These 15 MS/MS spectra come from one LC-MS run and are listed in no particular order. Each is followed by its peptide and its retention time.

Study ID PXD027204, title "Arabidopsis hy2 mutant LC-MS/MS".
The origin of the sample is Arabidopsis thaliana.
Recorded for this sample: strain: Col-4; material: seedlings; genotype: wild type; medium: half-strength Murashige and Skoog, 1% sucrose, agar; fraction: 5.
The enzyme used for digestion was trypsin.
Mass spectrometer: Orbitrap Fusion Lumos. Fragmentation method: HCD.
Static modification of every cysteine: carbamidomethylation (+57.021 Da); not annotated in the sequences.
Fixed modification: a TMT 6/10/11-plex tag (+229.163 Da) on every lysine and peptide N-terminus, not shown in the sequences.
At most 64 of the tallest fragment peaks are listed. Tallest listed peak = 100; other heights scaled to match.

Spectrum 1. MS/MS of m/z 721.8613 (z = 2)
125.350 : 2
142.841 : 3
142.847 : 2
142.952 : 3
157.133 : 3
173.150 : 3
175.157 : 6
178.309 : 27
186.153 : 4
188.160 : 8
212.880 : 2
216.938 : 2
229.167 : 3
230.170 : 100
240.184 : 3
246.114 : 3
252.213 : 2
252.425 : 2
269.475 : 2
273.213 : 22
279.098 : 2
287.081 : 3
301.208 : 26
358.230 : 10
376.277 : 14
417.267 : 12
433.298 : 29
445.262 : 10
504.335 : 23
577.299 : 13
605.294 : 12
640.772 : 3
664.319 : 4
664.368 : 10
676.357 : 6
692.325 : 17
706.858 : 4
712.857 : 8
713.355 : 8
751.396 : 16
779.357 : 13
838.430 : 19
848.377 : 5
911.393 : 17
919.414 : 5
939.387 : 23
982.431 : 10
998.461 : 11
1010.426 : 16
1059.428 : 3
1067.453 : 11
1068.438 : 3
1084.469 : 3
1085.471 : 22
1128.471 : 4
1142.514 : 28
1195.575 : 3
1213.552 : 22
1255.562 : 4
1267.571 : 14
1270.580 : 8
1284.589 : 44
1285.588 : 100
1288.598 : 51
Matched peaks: tag ion = 230.170 | a1 = 273.213 | b1 = 301.208 | b2 = 358.230 | y1 = 376.277 | a3 = 417.267 | y2 = 433.298 | b3 = 445.262 | y3 = 504.335 | a4 = 577.299 | b4 = 605.294 | y4 = 664.368 | b5 = 692.325 | p-18^2 = 712.857 | p-17^2 = 713.355 | y5 = 751.396 | b6 = 779.357 | y6 = 838.430 | a7 = 911.393 | b7 = 939.387 | a8 = 982.431 | y7 = 998.461 | b8 = 1010.426 | b9 = 1067.453 | y9 = 1142.514
ID: AGSCSSCAGK, probability 99%
RT: 13.4 min

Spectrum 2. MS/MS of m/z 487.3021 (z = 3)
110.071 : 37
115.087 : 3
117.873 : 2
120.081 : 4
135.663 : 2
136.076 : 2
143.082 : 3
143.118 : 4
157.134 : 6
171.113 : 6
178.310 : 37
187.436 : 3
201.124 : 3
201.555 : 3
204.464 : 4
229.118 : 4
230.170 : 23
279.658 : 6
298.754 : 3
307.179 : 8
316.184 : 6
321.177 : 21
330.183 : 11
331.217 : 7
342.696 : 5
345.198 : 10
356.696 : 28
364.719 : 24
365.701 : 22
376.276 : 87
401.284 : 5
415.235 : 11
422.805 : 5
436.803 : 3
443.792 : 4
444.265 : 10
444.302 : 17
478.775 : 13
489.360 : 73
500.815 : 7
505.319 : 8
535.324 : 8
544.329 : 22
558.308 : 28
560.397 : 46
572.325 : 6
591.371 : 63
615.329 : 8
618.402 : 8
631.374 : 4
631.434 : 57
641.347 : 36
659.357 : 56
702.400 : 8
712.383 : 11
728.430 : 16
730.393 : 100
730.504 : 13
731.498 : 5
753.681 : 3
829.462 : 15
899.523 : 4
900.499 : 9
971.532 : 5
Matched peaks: internal AA-28 = 115.087 | internal AA = 143.082 | internal AV-28 = 143.118 | internal AV = 171.113 | tag ion = 230.170 | b1 = 345.198 | y1 = 376.276 | b2 = 444.265 | y2 = 489.360 | b3 = 558.308 | y3 = 560.397 | y4 = 631.434 | b4-18 = 641.347 | b4 = 659.357 | a5 = 702.400 | b5-18 = 712.383 | b5 = 730.393 | y5 = 730.504 | b6 = 829.462 | b7 = 900.499 | b8 = 971.532
ID: DVNTAVAAIK, probability 99%
RT: 60.3 min

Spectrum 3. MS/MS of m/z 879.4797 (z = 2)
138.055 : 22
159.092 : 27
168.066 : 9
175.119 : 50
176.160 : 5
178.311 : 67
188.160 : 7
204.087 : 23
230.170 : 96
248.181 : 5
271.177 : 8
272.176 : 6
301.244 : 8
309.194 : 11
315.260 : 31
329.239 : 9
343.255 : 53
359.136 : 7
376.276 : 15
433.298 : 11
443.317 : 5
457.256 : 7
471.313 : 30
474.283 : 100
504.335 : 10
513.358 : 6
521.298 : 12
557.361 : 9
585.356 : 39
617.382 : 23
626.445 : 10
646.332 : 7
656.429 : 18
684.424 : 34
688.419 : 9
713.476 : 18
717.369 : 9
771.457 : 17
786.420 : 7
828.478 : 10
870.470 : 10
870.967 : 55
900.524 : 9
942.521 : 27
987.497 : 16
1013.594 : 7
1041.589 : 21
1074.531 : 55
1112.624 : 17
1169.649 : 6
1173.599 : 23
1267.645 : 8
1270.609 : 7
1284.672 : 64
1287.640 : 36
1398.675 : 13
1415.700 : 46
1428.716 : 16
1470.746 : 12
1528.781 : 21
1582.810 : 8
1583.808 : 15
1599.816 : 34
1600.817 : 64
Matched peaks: imm. W = 159.092 | y1 = 175.119 | tag ion = 230.170 | y2-17 = 271.177 | a1 = 315.260 | b1 = 343.255 | internal GDW = 359.136 | a2 = 443.317 | y3-17 = 457.256 | b2 = 471.313 | y3 = 474.283 | a3 = 557.361 | b3 = 585.356 | y5 = 646.332 | a4 = 656.429 | b4 = 684.424 | y6 = 717.369 | b5 = 771.457 | b6 = 828.478 | p-18^2 = 870.470 | p-17^2 = 870.967 | b7 = 942.521 | y9 = 987.497 | a8 = 1013.594 | b8 = 1041.589 | y10 = 1074.531 | b9 = 1112.624 | b10 = 1169.649 | y11 = 1173.599 | b11-17 = 1267.645 | y12-17 = 1270.609 | b11 = 1284.672 | y12 = 1287.640 | y13-17 = 1398.675 | y13 = 1415.700 | b12 = 1470.746
ID: LQNVSGNVAGDWIR, probability 99%
RT: 81.6 min

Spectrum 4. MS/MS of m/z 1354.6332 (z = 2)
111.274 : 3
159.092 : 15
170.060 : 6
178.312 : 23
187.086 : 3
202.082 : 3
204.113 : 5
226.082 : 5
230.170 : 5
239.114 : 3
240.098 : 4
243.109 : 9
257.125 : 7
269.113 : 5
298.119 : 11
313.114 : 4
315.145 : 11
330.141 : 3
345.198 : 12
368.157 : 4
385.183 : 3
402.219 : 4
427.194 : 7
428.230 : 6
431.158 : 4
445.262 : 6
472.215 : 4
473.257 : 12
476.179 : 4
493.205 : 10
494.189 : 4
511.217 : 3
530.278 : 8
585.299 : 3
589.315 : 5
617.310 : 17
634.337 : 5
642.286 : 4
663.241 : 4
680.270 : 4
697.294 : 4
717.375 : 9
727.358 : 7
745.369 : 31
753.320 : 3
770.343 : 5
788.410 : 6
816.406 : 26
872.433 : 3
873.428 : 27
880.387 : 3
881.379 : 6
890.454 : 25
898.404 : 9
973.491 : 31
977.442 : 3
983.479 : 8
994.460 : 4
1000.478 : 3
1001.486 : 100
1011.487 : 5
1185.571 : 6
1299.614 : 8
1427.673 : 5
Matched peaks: imm. W = 159.092 | internal SN = 202.082 | tag ion = 230.170 | internal NQ = 243.109 | internal QQ = 257.125 | y2 = 269.113 | internal WQ = 315.145 | internal SNQ = 330.141 | b1 = 345.198 | internal QQQ = 385.183 | b2 = 402.219 | internal QPSN = 427.194 | internal QLW = 428.230 | a3 = 445.262 | internal QSQQ = 472.215 | b3 = 473.257 | y4-18 = 493.205 | y4-17 = 494.189 | y4 = 511.217 | b4 = 530.278 | a5 = 589.315 | b5 = 617.310 | internal PSNQSQ = 642.286 | y5-17 = 680.270 | y5 = 697.294 | a6 = 717.375 | b6-18 = 727.358 | b6 = 745.369 | a7 = 788.410 | b7 = 816.406 | b8 = 873.428 | a9 = 973.491 | b9-18 = 983.479 | b9 = 1001.486 | b11 = 1185.571 | b12 = 1299.614 | b13 = 1427.673
ID: DGAGSQAGQPSNQSQQQLWQNSY, probability 99%
RT: 63.3 min

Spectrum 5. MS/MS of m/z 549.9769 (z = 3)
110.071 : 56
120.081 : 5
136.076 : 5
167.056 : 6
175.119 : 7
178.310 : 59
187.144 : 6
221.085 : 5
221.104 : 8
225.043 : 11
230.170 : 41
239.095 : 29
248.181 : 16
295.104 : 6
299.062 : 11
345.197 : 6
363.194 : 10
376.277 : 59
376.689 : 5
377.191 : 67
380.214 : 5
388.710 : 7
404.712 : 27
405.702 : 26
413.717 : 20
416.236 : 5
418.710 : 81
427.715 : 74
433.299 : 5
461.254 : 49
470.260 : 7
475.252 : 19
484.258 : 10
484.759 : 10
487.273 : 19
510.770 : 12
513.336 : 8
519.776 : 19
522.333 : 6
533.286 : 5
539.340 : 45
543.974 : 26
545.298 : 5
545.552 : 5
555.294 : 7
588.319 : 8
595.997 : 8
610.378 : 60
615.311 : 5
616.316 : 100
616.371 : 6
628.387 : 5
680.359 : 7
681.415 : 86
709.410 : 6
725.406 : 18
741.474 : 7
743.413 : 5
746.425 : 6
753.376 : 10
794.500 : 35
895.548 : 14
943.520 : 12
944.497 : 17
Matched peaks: imm. H = 110.071 | imm. Y = 136.076 | tag ion = 230.170 | b1 = 345.197 | y1 = 376.277 | b5^2 = 377.191 | b2 = 416.236 | b6-18^2 = 418.710 | b6^2 = 427.715 | b7-18^2 = 475.252 | b7^2 = 484.258 | b7^2 iso1 = 484.759 | b3 = 487.273 | b8-18^2 = 510.770 | b8^2 = 519.776 | y2 = 539.340 | p-18^3 = 543.974 | b9^2 = 555.294 | a4 = 588.319 | y3 = 610.378 | b4 = 616.316 | y4 = 681.415 | b5 = 753.376 | y5 = 794.500 | y6 = 895.548
ID: DAAEHTLAAYK, probability 99%
RT: 50.0 min

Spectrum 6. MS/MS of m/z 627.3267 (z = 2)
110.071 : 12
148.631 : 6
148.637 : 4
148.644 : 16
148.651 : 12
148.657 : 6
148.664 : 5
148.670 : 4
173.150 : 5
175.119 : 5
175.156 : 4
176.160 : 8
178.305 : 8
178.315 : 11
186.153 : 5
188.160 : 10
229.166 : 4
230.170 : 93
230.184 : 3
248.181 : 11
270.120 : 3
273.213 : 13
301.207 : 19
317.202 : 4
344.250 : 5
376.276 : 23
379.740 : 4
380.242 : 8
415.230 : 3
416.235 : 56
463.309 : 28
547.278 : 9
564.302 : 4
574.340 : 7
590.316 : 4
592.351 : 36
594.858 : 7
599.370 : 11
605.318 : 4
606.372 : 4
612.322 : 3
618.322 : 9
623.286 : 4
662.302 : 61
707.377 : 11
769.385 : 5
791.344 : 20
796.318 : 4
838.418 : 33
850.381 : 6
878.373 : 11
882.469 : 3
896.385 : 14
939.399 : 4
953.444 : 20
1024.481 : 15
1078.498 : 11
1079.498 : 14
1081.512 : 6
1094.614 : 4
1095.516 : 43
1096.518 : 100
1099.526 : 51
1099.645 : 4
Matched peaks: tag ion = 230.170 | a1 = 273.213 | b1 = 301.207 | y1 = 376.276 | b2 = 416.235 | y2 = 463.309 | b3 = 547.278 | y3-18 = 574.340 | y3 = 592.351 | p-18^2 = 618.322 | b4 = 662.302 | y4 = 707.377 | b5 = 791.344 | y5 = 838.418 | a6 = 850.381 | b6 = 878.373 | y6 = 953.444
ID: ADMDESK, probability 99%
RT: 24.5 min

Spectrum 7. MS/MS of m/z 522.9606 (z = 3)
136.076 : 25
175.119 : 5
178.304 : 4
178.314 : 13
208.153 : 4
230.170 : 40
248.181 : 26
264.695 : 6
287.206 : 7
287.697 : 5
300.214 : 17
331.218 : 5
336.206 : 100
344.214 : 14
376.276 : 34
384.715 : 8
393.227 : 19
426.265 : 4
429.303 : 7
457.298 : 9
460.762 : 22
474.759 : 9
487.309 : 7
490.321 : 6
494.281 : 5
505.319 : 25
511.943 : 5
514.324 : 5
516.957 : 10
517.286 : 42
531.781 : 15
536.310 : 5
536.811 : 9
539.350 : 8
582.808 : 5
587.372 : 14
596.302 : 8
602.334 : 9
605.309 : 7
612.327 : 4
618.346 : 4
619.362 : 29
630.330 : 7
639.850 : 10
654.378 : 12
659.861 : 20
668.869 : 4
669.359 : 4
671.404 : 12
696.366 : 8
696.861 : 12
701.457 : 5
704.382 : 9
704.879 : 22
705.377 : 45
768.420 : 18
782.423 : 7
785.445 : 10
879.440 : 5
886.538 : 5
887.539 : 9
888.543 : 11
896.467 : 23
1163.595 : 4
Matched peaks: imm. Y = 136.076 | tag ion = 230.170 | b4^2 = 336.206 | y1 = 376.276 | b5-17^2 = 384.715 | b5^2 = 393.227 | b2-17 = 426.265 | b6^2 = 474.759 | y2-18 = 487.309 | y2 = 505.319 | p-18^3 = 516.957 | p-17^3 = 517.286 | b7^2 = 531.781 | b3-17 = 539.350 | b8^2 = 596.302 | y3-17 = 602.334 | y3 = 619.362 | b4-17 = 654.378 | b4 = 671.404 | b5-17 = 768.420 | y4 = 782.423 | b5 = 785.445 | y5-17 = 879.440 | y5 = 896.467 | y8-18 = 1163.595
ID: RGLDNYNEK, probability 99%
RT: 28.4 min

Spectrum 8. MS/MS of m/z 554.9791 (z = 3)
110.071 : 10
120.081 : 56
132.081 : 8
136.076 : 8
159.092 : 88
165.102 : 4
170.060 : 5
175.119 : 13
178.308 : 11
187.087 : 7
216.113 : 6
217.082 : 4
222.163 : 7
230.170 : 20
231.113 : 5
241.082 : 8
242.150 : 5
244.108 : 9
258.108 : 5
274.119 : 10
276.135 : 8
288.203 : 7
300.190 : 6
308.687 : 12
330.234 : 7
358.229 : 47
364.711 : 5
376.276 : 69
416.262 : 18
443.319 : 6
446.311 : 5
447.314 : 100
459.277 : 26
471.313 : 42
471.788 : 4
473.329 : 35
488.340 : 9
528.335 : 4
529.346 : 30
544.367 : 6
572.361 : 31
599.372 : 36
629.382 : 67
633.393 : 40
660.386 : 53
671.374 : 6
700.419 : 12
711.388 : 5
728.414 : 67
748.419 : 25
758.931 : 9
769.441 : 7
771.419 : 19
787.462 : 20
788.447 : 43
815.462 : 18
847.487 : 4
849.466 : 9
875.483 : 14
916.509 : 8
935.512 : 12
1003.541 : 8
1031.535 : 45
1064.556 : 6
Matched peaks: imm. F = 120.081 | y1 = 175.119 | tag ion = 230.170 | y2 = 288.203 | a1 = 330.234 | b1 = 358.229 | y3 = 416.262 | a2 = 443.319 | b2 = 471.313 | y4 = 529.346 | b3 = 599.372 | y5 = 660.386 | a4 = 700.419 | b4-17 = 711.388 | b4 = 728.414 | y6-17 = 771.419 | y6 = 788.447 | a5 = 847.487 | b5 = 875.483 | y7 = 935.512 | b6 = 1003.541 | y8 = 1064.556
ID: QIQEFQMIQIR, probability 99%
Probably co-isolated: QTIGWTDWAK/3 at m/z 555.31, with y1 = 376.276 | y2 = 447.314 | b2 = 459.277 | b3 = 572.361 | b4 = 629.382 | y3 = 633.393 | y4 = 748.419 | b5 = 815.462 | y5 = 849.466 | b6 = 916.509 | b7 = 1031.535
RT: 86.1 min

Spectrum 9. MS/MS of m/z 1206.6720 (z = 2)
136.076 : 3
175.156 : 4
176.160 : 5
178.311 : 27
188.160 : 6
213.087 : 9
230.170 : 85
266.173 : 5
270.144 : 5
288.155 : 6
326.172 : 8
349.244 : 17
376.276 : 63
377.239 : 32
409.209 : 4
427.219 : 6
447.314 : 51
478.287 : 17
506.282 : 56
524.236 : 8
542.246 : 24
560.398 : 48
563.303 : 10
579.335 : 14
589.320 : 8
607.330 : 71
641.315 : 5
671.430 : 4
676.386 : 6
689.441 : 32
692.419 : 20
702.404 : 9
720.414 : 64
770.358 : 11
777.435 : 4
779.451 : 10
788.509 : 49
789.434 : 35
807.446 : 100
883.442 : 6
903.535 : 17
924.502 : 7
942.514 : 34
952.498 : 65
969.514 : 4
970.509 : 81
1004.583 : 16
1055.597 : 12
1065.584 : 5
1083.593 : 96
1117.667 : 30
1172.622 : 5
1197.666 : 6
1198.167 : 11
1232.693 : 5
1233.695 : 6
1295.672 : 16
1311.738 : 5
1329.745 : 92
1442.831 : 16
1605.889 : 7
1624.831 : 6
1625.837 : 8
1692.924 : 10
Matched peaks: imm. Y = 136.076 | internal PD = 213.087 | tag ion = 230.170 | internal LPD = 326.172 | a1 = 349.244 | y1 = 376.276 | b1 = 377.239 | internal PDLT = 427.219 | y2 = 447.314 | a2 = 478.287 | b2 = 506.282 | internal PDLTD = 542.246 | y3 = 560.398 | a3 = 579.335 | b3-18 = 589.320 | b3 = 607.330 | internal PDLTDV = 641.315 | y4-18 = 671.430 | y4 = 689.441 | a4 = 692.419 | b4-18 = 702.404 | b4 = 720.414 | a5 = 779.451 | y5 = 788.509 | b5-18 = 789.434 | b5 = 807.446 | y6 = 903.535 | a6 = 942.514 | b6-18 = 952.498 | b6 = 970.509 | y7 = 1004.583 | a7 = 1055.597 | b7-18 = 1065.584 | b7 = 1083.593 | y8 = 1117.667 | p-18^2 = 1197.666 | p-17^2 = 1198.167 | y9 = 1232.693 | y9 iso1 = 1233.695 | b9 = 1295.672 | y10-18 = 1311.738 | y10 = 1329.745 | y11 = 1442.831 | y12 = 1605.889 | b12 = 1624.831 | b12 iso1 = 1625.837 | y13 = 1692.924
ID: FETLSYLPDLTDVELAK, probability 99%
RT: 107.4 min

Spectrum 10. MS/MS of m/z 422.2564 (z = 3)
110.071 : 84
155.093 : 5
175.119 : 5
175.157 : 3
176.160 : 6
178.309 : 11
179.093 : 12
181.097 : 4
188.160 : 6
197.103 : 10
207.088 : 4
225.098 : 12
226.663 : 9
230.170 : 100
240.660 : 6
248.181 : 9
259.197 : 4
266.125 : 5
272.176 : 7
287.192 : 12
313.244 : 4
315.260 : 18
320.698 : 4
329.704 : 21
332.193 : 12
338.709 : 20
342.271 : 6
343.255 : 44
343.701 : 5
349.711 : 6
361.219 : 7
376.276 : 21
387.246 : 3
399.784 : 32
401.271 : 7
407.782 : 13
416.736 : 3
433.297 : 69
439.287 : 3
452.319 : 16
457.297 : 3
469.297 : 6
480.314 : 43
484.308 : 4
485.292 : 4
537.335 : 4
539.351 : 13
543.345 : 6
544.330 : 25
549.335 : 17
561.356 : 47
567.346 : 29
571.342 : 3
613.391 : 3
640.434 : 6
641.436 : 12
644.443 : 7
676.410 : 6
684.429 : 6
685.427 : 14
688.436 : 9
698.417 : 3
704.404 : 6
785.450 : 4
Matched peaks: imm. H = 110.071 | internal HS-28 = 197.103 | internal HS-18 = 207.088 | internal HS = 225.098 | tag ion = 230.170 | b2^2 = 240.660 | internal HQ = 266.125 | a1 = 315.260 | b1 = 343.255 | b4-18^2 = 343.701 | y4^2 = 349.711 | y1 = 376.276 | b5^2 = 416.736 | y2 = 433.297 | a2 = 452.319 | b2 = 480.314 | a3 = 539.351 | y3-18 = 543.345 | y3-17 = 544.330 | b3-18 = 549.335 | y3 = 561.356 | b3 = 567.346 | a4 = 676.410 | y4 = 698.417 | b4 = 704.404 | y5 = 785.450
ID: LHSHQGK, probability 99%
RT: 9.9 min

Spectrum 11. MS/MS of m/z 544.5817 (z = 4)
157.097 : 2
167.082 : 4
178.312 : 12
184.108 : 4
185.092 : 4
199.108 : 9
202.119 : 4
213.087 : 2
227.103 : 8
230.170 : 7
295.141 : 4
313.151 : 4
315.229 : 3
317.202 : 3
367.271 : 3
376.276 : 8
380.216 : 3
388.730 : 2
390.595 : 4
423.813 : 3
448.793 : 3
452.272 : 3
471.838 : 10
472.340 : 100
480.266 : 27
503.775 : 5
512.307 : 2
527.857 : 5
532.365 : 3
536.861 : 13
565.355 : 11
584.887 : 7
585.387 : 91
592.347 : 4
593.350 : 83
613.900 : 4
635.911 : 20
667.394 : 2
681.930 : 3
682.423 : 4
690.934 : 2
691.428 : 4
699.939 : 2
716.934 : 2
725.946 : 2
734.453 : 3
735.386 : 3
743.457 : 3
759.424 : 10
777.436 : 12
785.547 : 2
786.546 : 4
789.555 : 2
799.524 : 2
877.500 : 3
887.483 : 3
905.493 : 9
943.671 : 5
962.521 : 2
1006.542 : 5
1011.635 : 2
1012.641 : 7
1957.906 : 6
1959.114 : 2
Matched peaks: internal PS-28 = 157.097 | internal PS-18 = 167.082 | internal PS = 185.092 | internal TP = 199.108 | internal PE = 227.103 | tag ion = 230.170 | internal PSQ-18 = 295.141 | internal PSQ = 313.151 | y4^3 = 315.229 | b1 = 317.202 | y2^2 = 367.271 | y1 = 376.276 | y6^3 = 390.595 | y3^2 = 423.813 | a2 = 452.272 | y4^2 = 472.340 | b2 = 480.266 | y5-18^2 = 527.857 | y5^2 = 536.861 | a3 = 565.355 | y6^2 = 585.387 | b3 = 593.350 | y7^2 = 635.911 | y8-18^2 = 690.934 | y8-17^2 = 691.428 | y8^2 = 699.939 | y9-18^2 = 734.453 | y9^2 = 743.457 | b5-18 = 759.424 | b5 = 777.436 | a6 = 877.500 | b6-18 = 887.483 | b6 = 905.493 | y4 = 943.671 | b7 = 1006.542
ID: SYLPSQTPEPLKK, probability 99%
RT: 63.2 min

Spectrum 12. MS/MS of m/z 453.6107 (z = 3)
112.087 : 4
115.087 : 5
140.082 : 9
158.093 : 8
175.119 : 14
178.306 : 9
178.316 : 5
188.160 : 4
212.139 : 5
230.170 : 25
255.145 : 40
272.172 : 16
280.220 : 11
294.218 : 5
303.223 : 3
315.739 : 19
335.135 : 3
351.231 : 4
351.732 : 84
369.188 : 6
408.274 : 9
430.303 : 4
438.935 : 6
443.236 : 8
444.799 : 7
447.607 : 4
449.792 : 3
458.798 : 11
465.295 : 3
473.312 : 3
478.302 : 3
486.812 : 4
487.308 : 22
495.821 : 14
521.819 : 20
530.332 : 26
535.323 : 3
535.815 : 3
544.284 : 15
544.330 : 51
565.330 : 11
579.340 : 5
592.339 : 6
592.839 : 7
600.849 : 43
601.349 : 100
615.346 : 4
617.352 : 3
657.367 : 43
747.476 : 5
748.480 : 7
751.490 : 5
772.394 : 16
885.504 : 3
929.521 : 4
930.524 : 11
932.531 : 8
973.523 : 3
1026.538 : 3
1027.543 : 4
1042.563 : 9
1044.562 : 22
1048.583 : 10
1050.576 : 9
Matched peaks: imm. R-17 = 112.087 | y1-17 = 158.093 | y1 = 175.119 | tag ion = 230.170 | y2-17 = 255.145 | y2 = 272.172 | b1^2 = 294.218 | b2^2 = 351.732 | y3-17 = 369.188 | b3^2 = 408.274 | y4 = 443.236 | p-18^3 = 447.607 | b4-18^2 = 449.792 | b4^2 = 458.798 | b5-18^2 = 478.302 | b5^2 = 487.308 | b6-18^2 = 535.323 | b6-17^2 = 535.815 | y5 = 544.284 | b6^2 = 544.330 | y6 = 657.367 | y7 = 772.394
ID: KDITGNPR, probability 99%
RT: 19.5 min

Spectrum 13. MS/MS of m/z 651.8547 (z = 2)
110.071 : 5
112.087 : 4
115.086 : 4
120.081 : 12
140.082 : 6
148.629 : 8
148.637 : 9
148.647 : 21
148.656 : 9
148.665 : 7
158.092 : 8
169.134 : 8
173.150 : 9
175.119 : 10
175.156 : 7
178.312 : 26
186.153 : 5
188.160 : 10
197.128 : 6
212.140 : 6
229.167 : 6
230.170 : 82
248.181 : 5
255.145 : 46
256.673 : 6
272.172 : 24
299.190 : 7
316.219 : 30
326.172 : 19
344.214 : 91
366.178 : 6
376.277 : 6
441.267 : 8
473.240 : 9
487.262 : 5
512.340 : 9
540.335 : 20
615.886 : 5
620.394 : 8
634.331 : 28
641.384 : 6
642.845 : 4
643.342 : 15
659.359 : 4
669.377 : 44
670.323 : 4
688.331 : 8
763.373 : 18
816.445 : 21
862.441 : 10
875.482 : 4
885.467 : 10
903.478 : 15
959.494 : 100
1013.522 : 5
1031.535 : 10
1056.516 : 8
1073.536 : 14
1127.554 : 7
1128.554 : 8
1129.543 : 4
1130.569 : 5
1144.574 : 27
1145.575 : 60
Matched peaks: imm. R-17 = 112.087 | imm. F = 120.081 | y1-17 = 158.092 | internal PV-28 = 169.134 | y1 = 175.119 | internal PV = 197.128 | tag ion = 230.170 | y2-17 = 255.145 | y2 = 272.172 | a1 = 316.219 | internal PVE = 326.172 | b1 = 344.214 | b2 = 441.267 | internal PVEF = 473.240 | y4 = 487.262 | a3 = 512.340 | b3 = 540.335 | y5 = 634.331 | a4 = 641.384 | p-18^2 = 642.845 | p-17^2 = 643.342 | b4 = 669.377 | internal PVEFSQ = 688.331 | y6 = 763.373 | b5 = 816.445 | y7 = 862.441 | a6 = 875.482 | b6-18 = 885.467 | b6 = 903.478 | y8 = 959.494 | b7-18 = 1013.522 | b7 = 1031.535
ID: NPVEFSQPR, probability 99%
RT: 37.9 min

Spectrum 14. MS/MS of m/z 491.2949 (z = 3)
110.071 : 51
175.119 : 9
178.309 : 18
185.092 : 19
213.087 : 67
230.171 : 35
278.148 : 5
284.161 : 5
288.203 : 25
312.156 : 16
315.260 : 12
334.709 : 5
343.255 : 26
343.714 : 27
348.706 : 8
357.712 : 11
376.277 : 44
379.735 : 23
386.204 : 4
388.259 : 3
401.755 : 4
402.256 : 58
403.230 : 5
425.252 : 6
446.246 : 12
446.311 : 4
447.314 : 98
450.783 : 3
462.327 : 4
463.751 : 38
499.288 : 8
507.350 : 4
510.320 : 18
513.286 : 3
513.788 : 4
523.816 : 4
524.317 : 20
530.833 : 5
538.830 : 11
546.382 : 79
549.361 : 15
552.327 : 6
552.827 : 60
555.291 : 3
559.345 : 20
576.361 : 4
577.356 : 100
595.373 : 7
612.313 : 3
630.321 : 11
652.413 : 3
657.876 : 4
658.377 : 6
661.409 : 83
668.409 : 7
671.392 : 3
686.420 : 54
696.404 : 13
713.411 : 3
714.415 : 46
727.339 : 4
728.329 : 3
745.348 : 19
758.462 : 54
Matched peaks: imm. H = 110.071 | internal PD-28 = 185.092 | internal PD = 213.087 | tag ion = 230.171 | internal PDV = 312.156 | a1 = 315.260 | b1 = 343.255 | b4-18^2 = 348.706 | b4^2 = 357.712 | y1 = 376.277 | y5^2 = 379.735 | y2 = 447.314 | a2 = 462.327 | b6^2 = 463.751 | b7^2 = 513.286 | b7^2 iso1 = 513.788 | y3 = 546.382 | a3 = 549.361 | b3-18 = 559.345 | b3 = 577.356 | y4 = 661.409 | a4 = 686.420 | b4-18 = 696.404 | b4 = 714.415 | y5 = 758.462
ID: IFSHPDVAK, probability 99%
RT: 51.2 min

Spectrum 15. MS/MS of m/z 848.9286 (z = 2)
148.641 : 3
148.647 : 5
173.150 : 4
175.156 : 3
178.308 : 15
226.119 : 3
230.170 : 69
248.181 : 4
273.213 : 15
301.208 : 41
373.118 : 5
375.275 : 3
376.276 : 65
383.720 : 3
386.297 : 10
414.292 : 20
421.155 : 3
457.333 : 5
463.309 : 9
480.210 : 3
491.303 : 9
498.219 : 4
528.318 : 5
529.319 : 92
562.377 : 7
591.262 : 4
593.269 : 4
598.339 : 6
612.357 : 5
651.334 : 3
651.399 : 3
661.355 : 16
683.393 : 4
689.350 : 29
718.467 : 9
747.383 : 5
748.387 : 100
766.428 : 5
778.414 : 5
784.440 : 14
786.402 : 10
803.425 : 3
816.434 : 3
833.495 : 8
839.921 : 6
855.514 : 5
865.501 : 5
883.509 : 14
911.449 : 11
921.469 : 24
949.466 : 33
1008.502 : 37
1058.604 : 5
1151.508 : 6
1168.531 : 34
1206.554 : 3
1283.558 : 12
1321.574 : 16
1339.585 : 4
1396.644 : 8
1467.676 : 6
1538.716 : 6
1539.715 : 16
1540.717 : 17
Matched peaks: tag ion = 230.170 | a1 = 273.213 | b1 = 301.208 | internal DCP = 373.118 | y1 = 376.276 | a2 = 386.297 | b2 = 414.292 | internal CPY = 421.155 | y2 = 491.303 | b3 = 529.319 | y3 = 651.334 | a4 = 661.355 | b4 = 689.350 | y4 = 748.387 | b5 = 786.402 | p-18^2 = 839.921 | y5 = 911.449 | a6 = 921.469 | b6 = 949.466 | y6 = 1008.502 | y7-17 = 1151.508 | y7 = 1168.531 | b8 = 1206.554 | y8 = 1283.558 | b9 = 1321.574 | y9 = 1396.644
ID: AIDCPYPCDK, probability 99%
RT: 47.5 min